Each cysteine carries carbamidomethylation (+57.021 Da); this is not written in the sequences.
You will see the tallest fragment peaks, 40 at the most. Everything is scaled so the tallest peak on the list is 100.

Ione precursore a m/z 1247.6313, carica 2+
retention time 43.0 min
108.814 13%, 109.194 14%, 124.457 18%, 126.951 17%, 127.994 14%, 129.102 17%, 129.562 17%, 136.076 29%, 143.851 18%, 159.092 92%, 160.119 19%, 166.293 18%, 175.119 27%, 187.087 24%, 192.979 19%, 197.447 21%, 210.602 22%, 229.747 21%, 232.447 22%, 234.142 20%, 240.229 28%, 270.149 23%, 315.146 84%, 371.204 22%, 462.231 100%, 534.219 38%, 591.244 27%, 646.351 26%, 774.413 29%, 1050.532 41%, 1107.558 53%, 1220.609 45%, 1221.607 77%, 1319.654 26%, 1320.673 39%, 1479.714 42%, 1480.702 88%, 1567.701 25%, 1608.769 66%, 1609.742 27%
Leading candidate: QFRGVWIQCVNGQFQAIGTER
Conf.: 90%
Modified residues: only the fixed ones; Matched intensity: 28%; Bonds covered: 7 of 20; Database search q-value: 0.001; Neutral mass: 2493.248 Da; Order not shown by the fragments: Q1-W6, I7-Q8, N11-Q15, A16-I17, G18-E20
Peak assignments:
108.814 13% ?, 109.194 14% ?, 124.457 18% ?, 126.951 17% ?, 127.994 14% ?, 129.102 17% ?, 129.562 17% ?, 136.076 29% ?, 143.851 18% ?, 159.092 92% imm. W, 160.119 19% ?, 166.293 18% ?, 175.119 27% y1, 187.087 24% ?, 192.979 19% ?, 197.447 21% ?, 210.602 22% ?, 229.747 21% ?, 232.447 22% ?, 234.142 20% ?, 240.229 28% ?, 270.149 23% ?, 315.146 84% ?, 371.204 22% ?, 462.231 100% y4, 534.219 38% ?, 591.244 27% ?, 646.351 26% y6, 774.413 29% b6, 1050.532 41% ?, 1107.558 53% ?, 1220.609 45% y11, 1221.607 77% ?, 1319.654 26% y12, 1320.673 39% ?, 1479.714 42% y13, 1480.702 88% ?, 1567.701 25% ?, 1608.769 66% ?, 1609.742 27% ?

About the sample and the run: Taxonomy: Prevotella intermedia ATCC 25611 = DSM 20706. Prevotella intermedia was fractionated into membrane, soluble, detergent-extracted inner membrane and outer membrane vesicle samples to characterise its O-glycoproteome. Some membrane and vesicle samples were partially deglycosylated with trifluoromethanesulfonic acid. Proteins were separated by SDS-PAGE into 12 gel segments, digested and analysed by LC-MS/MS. The sample: strain: ATCC 25611. Peptides were produced with trypsin as the protease. Measured on Orbitrap Fusion Lumos.